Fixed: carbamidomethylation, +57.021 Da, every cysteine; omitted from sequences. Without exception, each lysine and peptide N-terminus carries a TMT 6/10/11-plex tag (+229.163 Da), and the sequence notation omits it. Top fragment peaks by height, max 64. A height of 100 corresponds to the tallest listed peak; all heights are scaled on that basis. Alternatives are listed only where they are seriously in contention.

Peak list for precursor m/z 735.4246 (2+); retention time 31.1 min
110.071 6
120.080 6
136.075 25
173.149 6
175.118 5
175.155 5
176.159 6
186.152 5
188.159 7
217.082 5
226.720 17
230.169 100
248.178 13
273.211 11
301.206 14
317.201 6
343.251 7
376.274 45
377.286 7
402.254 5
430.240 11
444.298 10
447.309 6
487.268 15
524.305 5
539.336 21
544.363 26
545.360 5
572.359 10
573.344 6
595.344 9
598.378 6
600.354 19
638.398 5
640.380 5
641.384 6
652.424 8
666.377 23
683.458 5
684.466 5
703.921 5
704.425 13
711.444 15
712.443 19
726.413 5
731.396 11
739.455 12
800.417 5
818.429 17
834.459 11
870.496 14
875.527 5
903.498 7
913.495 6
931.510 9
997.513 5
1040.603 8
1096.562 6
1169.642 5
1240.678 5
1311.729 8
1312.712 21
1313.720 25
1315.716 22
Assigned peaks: 376.27 -> y(1) +K, 539.34 -> y(2) +Y, 652.42 -> y(3) +L, 739.46 -> y(4) +S, 870.50 -> y(5) +M, 1040.60 -> y(7) +GI, 1169.64 -> y(8) +E, 301.21 -> b(1) +A, 487.27 -> b(3) +EG, 600.35 -> b(4) +I, 731.40 -> b(5) +M, 818.43 -> b(6) +S, 931.51 -> b(7) +L, 800.42 -> b(6)-H2O, 913.50 -> b(7)-H2O, 273.21 -> a(1), 402.25 -> a(2), 572.36 -> a(4), 726.41 -> precursor-H2O^2, 136.08 -> Imm-Y, 230.17 -> intact tag
Interpretation: AEGIMSLYK
Chance of being right: 99%
Molecular formula: C61[13C]8H114N12[15N]2O18S
Share of listed intensity explained: 48%
Residues whose order the peaks leave open: none

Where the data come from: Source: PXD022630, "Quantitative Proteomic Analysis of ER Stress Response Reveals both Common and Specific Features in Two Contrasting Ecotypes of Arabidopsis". The biological source of the sample is Arabidopsis thaliana. Protein cleavage by trypsin. Instrument = Q Exactive; fragmentation = HCD.